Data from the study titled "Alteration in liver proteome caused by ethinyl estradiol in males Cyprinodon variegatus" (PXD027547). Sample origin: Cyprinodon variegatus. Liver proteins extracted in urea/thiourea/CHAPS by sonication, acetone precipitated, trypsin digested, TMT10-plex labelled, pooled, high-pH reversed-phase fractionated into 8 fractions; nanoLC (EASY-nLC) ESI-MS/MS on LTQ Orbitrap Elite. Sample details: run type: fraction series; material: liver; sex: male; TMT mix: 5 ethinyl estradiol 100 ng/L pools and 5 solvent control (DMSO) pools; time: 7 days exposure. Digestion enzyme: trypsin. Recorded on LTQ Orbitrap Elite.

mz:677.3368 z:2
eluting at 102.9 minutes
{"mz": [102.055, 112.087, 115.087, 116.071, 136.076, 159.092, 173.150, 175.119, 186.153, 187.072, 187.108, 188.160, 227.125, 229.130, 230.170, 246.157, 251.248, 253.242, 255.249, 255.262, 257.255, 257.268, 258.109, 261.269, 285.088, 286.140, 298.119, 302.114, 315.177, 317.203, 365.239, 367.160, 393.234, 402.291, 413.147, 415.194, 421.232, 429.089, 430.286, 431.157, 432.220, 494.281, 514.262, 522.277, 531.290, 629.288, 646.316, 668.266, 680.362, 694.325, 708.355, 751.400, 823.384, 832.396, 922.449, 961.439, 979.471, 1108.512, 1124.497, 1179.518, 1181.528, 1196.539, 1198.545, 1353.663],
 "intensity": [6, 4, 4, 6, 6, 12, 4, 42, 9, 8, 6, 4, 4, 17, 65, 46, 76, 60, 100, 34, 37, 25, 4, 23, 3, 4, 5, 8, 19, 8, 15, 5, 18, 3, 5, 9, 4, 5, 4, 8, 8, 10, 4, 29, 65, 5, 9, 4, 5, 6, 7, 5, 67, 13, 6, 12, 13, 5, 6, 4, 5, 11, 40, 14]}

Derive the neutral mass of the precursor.
From (m/z − 1.00728) × 2 we get 1352.659 Da.

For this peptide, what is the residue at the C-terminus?
Arginine (R)

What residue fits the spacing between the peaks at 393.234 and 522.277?
The separation is 129.043, consistent with glutamate (E) at residue mass 129.043.

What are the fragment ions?
175.119: y1 +R, 246.157: y2 +A, 432.220: y4 +GE, 531.290: y5 +V, 646.316: y6 +D, 832.396: y7 +W, 961.439: y8 +E, 393.234: b1 +(tmt)-Y, 522.277: b2 +E, 708.355: b3 +W, 823.384: b4 +D, 922.449: b5 +V, 979.471: b6 +G, 1108.512: b7 +E, 229.130: y2-17, 415.194: y4-17, 514.262: y5-17, 629.288: y6-17, 365.239: a1, 494.281: a2, 680.362: a3, 1353.663: precursor, 258.109: int(GEA), 286.140: int(VGE), 413.147: int(EWD-18), 431.157: int(EWD), 102.055: imm E, 112.087: imm R-17, 136.076: imm Y, 159.092: imm W, 230.170: intact tag

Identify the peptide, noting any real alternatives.
(tmt)-YEWDVGEAR
How sure: secure

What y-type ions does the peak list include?
y1, y2, y4, y5, y6, y7 and y8.